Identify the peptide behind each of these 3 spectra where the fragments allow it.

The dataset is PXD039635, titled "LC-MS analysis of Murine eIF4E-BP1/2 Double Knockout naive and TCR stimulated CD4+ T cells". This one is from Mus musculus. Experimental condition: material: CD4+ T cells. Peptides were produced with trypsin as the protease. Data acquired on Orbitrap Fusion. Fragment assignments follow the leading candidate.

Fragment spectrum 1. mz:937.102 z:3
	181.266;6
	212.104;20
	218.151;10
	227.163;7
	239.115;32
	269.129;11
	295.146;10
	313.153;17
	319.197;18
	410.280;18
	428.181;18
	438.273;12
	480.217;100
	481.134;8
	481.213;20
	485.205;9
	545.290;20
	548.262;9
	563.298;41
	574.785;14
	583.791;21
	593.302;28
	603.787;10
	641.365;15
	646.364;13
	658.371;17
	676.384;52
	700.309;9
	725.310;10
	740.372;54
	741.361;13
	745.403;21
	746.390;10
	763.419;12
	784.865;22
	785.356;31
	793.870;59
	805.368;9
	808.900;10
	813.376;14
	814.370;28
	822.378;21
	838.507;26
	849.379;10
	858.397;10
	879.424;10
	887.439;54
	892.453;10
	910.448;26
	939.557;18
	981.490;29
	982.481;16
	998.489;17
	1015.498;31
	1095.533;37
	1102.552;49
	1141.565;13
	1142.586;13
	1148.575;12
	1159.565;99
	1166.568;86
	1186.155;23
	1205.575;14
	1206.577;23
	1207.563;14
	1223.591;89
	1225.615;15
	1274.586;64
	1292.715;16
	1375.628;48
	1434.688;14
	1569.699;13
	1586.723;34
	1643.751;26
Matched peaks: 218.151 is y2 +AK | 319.197 is y3 +T | 480.217 is y4 +C(+58.01) | 593.302 is y5 +I | 740.372 is y6 +F | 887.439 is y7 +F | 1015.498 is y8 +Q | 1159.565 is y10 +GS | 1274.586 is y11 +N(+0.98) | 1375.628 is y12 +T | 1586.723 is y14 +PN | 793.870 is y14++ | 1643.751 is y15 +G | 822.378 is y15++ | 239.115 is b2 +HT | 563.298 is b6 | 676.384 is b7 +L | 763.419 is b8 +S | 910.448 is b9 +M(+15.99) | 981.490 is b10 +A | 1095.533 is b11 +N | 548.262 is b11++ | 1166.568 is b12 +A | 583.791 is b12++ | 1223.591 is b13 +G | 1434.688 is b15 +PN | 1569.699 is y14-NH3 | 784.865 is y14-H2O++ | 785.356 is y14-NH3++ | 813.376 is y15-H2O++ | 849.379 is y16-NH3++ | 545.290 is b6-H2O | 658.371 is b7-H2O | 745.403 is b8-H2O | 892.453 is b9-H2O | 1148.575 is b12-H2O | 574.785 is b12-H2O++ | 1205.575 is b13-H2O | 1206.577 is b13-NH3 | 603.787 is b13-NH3++ | 212.104 is PN internal | 269.129 is GPN internal | 295.146 is FF internal | 313.153 is PNT internal | 428.181 is PNTN(+0.98) internal | 485.205 is PNTN(+0.98)G internal
Rank 1: HTGPGILSM(+15.99)ANAGPNTN(+0.98)GSQFFIC(+58.01)TAK
Assignment confidence: firm
Theoretical neutral mass: 2808.2847 Da; Source protein: Peptidyl-prolyl cis-trans isomerase A (Ppia, P17742); Position in protein: 92-118; Order not shown by the fragments: H1-T2, G3-I6, P14-N15, G18-S19, A26-K27

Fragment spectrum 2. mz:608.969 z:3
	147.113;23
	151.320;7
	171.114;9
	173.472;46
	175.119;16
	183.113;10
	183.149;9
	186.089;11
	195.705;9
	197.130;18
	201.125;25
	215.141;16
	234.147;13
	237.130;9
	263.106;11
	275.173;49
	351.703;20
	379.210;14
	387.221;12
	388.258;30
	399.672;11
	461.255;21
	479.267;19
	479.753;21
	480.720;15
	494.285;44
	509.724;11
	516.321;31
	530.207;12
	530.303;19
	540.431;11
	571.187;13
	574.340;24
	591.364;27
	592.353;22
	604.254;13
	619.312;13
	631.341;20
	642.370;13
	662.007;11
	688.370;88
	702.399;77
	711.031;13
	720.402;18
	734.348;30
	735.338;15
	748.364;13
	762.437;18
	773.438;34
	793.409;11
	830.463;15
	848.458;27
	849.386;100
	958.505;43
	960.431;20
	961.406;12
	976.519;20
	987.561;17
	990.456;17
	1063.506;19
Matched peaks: 147.113 is y1 +K | 275.173 is y3 +GA | 388.258 is y4 +I | 516.321 is y5 +Q | 631.341 is y6 +N(+0.98) | 688.370 is y7 +G | 849.386 is y8 +C(+58.01) | 479.267 is b4 | 592.353 is b5 +I | 720.402 is b6 +Q | 848.458 is b8 +AG | 976.519 is b9 +Q | 201.125 is y2-NH3 | 960.431 is y9-NH3 | 480.720 is y9-NH3++ | 461.255 is b4-H2O | 574.340 is b5-H2O | 702.399 is b6-H2O | 351.703 is b6-H2O++ | 773.438 is b7-H2O | 387.221 is b7-H2O++ | 830.463 is b8-H2O | 958.505 is b9-H2O | 479.753 is b9-H2O++ | 215.141 is a2 | 171.114 is IG internal | 186.089 is GQ internal | 379.210 is HIQ internal
Rank 1: EIVHIQAGQC(+58.01)GN(+0.98)QIGAK
Assignment confidence: tentative
Not ruled out: EIVHLQAGQC(+58.01)GN(+0.98)QIGAK (tentative)

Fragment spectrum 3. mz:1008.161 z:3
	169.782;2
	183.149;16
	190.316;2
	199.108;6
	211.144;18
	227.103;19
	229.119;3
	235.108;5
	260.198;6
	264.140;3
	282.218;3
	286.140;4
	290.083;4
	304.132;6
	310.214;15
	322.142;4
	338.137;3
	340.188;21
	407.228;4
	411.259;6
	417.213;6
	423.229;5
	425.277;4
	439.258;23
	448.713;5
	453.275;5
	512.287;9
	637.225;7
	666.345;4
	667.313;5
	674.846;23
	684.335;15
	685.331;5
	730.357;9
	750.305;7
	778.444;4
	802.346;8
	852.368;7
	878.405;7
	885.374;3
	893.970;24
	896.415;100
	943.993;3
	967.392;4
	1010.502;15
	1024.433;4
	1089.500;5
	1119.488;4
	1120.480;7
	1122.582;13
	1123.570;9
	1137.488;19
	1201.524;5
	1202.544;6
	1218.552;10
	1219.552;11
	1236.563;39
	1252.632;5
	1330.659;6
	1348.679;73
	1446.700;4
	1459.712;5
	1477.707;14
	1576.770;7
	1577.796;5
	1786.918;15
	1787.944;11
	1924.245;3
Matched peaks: 260.198 is y2 +LK | 512.287 is y4 +HD | 684.335 is y6 +GD | 896.415 is y8 +PD | 448.713 is y8++ | 1122.582 is y10 +IL | 1348.679 is y12 +PE | 674.846 is y12++ | 1477.707 is y13 +E | 1786.918 is y16 +PIV | 893.970 is y16++ | 235.108 is b2 +YA | 322.142 is b3 +S | 852.368 is b7 | 967.392 is b8 +N(+0.98) | 1137.488 is b10 +GI | 1236.563 is b11 +V | 1446.700 is b13 +PI | 667.313 is y6-NH3 | 878.405 is y8-H2O | 1330.659 is y12-H2O | 1459.712 is y13-H2O | 730.357 is y13-H2O++ | 304.132 is b3-H2O | 417.213 is b4-H2O | 1119.488 is b10-H2O | 1120.480 is b10-NH3 | 1218.552 is b11-H2O | 1219.552 is b11-NH3 | 183.149 is PI-CO internal | 199.108 is EP-CO internal | 211.144 is PI internal | 227.103 is EP internal | 229.119 is VE internal | 286.140 is N(+0.98)GI internal | 290.083 is C(+58.01)Q internal | 310.214 is IVP internal | 340.188 is PEI internal | 439.258 is PIVE internal | 453.275 is PEIL internal | 637.225 is PDGDHD internal
Rank 1: YASIC(+58.01)QQN(+0.98)GIVPIVEPEILPDGDHDLK
Assignment confidence: firm
Theoretical neutral mass: 3021.4641 Da; Order not shown by the fragments: Y1-A2, I4-Q7, G9-I10, P12-I13, P16-E17, P20-D21, G22-D23, H24-D25, L26-K27